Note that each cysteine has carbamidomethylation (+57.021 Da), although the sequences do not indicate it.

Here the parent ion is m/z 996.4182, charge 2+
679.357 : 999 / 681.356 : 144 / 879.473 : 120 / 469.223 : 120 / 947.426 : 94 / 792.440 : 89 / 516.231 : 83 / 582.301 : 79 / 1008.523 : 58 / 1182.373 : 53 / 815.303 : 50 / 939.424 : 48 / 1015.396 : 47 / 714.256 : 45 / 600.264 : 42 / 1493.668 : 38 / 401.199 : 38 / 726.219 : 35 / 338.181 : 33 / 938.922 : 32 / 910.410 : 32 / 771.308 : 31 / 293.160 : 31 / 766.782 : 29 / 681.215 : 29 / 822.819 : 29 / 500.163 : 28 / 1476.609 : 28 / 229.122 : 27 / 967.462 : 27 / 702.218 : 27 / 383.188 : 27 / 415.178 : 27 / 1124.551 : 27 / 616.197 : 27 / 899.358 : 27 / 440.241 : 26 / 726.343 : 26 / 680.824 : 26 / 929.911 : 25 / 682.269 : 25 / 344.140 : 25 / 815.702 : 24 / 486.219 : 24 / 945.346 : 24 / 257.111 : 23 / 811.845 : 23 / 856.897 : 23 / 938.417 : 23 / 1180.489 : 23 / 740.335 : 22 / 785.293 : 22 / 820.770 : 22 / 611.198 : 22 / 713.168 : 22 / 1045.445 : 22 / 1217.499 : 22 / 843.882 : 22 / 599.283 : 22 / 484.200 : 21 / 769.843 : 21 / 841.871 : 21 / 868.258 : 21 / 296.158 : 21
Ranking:
* TAVEDAS(ph)DDESIPIMYR (confidence 99%)
Chemical formula: C80H127N20O35PS; Calculated monoisotopic mass: 1990.8231 Da; Mass error: -0.6 ppm; Matched intensity: 59%; Bonds covered: 9 of 16; Measured neutral mass: 1990.822 Da; Peptide ends: one end was not made by the enzyme; Order not fixed by the main ion series: T1-E4, A6-D9, Y16-R17
Ions assigned:
679.357 : 999 [y5+] / 681.356 : 144 [?] / 879.473 : 120 [y7+] / 469.223 : 120 [y3+] / 947.426 : 94 [p-H3PO4++] / 792.440 : 89 [y6+] / 516.231 : 83 [b5+] / 582.301 : 79 [y4+] / 1008.523 : 58 [y8+] / 1182.373 : 53 [b11-H2O+] / 815.303 : 50 [?] / 939.424 : 48 [?] / 1015.396 : 47 [b10-H3PO4+] / 714.256 : 45 [?] / 600.264 : 42 [?] / 1493.668 : 38 [y13-H3PO4+] / 401.199 : 38 [b4+] / 726.219 : 35 [?] / 338.181 : 33 [y2+] / 938.922 : 32 [?] / 910.410 : 32 [?] / 771.308 : 31 [b8-H3PO4+] / 293.160 : 31 [?] / 766.782 : 29 [?] / 681.215 : 29 [?] / 822.819 : 29 [?] / 500.163 : 28 [?] / 1476.609 : 28 [y12+] / 229.122 : 27 [?] / 967.462 : 27 [?] / 702.218 : 27 [?] / 383.188 : 27 [b4-H2O+] / 415.178 : 27 [AVED internal] / 1124.551 : 27 [?] / 616.197 : 27 [?] / 899.358 : 27 [?] / 440.241 : 26 [?] / 726.343 : 26 [?] / 680.824 : 26 [?] / 929.911 : 25 [?] / 682.269 : 25 [?] / 344.140 : 25 [?] / 815.702 : 24 [?] / 486.219 : 24 [?] / 945.346 : 24 [?] / 257.111 : 23 [?] / 811.845 : 23 [y14-H3PO4++] / 856.897 : 23 [?] / 938.417 : 23 [?] / 1180.489 : 23 [?] / 740.335 : 22 [?] / 785.293 : 22 [?] / 820.770 : 22 [?] / 611.198 : 22 [?] / 713.168 : 22 [?] / 1045.445 : 22 [?] / 1217.499 : 22 [?] / 843.882 : 22 [?] / 599.283 : 22 [?] / 484.200 : 21 [?] / 769.843 : 21 [?] / 841.871 : 21 [?] / 868.258 : 21 [?] / 296.158 : 21 [?]

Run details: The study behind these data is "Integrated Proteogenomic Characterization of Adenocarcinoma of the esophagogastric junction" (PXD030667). In terms of species, the sample is from Homo sapiens. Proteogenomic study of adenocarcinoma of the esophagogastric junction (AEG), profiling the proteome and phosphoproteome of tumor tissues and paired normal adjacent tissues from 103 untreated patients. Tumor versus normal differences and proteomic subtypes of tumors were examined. Proteins were cut into peptides with trypsin. The peptides were measured on autoflex.